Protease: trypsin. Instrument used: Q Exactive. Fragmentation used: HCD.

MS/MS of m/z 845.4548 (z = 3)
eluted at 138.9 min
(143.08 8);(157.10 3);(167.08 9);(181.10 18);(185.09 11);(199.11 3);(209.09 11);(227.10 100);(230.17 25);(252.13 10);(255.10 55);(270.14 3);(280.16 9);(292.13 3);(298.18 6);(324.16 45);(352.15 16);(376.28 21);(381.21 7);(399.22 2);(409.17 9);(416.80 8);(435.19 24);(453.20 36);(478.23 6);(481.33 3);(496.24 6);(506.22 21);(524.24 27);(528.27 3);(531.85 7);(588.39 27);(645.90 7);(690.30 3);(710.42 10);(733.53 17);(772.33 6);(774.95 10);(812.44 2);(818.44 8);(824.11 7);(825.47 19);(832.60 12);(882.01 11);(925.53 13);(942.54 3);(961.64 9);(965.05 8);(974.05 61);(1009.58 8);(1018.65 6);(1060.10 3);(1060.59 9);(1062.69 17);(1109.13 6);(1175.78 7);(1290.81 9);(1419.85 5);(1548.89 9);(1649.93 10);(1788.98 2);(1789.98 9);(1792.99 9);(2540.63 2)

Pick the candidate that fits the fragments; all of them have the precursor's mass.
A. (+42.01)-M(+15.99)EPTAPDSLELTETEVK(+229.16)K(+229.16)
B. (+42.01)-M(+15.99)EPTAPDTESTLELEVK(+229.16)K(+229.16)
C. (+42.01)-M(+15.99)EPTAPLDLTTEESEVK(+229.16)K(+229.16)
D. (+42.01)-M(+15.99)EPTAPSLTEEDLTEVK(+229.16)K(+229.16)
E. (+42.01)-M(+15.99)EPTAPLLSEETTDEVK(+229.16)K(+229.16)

Candidate D. Looking at matched b and y ions, we get 12 for A, 10 for B, 10 for C, 23 for D and 11 for E.

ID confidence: 0.90
Assignments:
mz,ion
230.17,cleaved tag
252.13,PTA-H2O internal
255.10,b2-CH4SO
270.14,PTA internal
280.16,PSL-H2O internal
298.18,PSL internal
352.15,b3-CH4SO
376.28,y1
399.22,PSLT internal
416.80,y3(2+)
453.20,b4-CH4SO
481.33,y4(2+)
524.24,b5-CH4SO
528.27,PSLTE internal
531.85,y5(2+)
588.39,y6(2+)
645.90,y7(2+)
710.42,y8(2+)
733.53,y2
774.95,y9(2+)
824.11,precursor-CH4SO(3+)
825.47,y10(2+)
832.60,y3
882.01,y11(2+)
925.53,y12(2+)
961.64,y4
965.05,y13-H2O(2+)
974.05,y13(2+)
1009.58,y14(2+)
1060.10,y15(2+)
1062.69,y5
1175.78,y6
1290.81,y7
1419.85,y8
1548.89,y9
1649.93,y10